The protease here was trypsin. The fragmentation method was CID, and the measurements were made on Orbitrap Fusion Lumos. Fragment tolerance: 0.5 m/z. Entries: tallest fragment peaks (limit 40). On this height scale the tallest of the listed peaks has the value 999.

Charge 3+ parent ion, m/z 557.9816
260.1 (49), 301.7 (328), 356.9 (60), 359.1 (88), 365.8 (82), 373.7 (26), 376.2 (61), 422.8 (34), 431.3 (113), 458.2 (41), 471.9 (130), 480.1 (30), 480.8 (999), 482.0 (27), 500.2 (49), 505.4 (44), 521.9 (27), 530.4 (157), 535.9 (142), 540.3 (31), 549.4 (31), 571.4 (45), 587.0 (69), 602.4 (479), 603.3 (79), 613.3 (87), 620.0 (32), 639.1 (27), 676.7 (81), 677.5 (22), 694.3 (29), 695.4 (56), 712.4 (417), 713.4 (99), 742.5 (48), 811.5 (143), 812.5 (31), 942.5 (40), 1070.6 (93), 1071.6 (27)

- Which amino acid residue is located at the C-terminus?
  Lysine (K).

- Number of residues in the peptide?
  It contains 13 residues.

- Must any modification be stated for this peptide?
  Yes, it has a TMT 6/10/11-plex tag on K13.

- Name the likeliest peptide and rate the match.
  {"VSQGQLVVMQPEK[+229.1629]": "99%"}

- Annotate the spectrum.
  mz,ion
480.8,y6^2
602.4,y3
712.4,b7
301.7,y3^2
530.4,y7^2
811.5,b8
535.9,b10^2
471.9,b9^2 or y6-H2O^2
431.3,y5^2
1070.6,b10
613.3,b6
365.8,y4^2
603.3,y3 M+1
587.0,y8^2
376.2,y1
695.4,b7-NH3
500.2,b5
505.4,y2
942.5,b9
812.5,b8 M+1
694.3,b7-H2O
1071.6,b10 M+1

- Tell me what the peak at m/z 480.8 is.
  The peak at m/z 480.8 comes from y6^2, that is, the last 6 residues (VMQPEK), charge 2+.

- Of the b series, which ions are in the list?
  b5, b6, b7, b8, b9 and b10.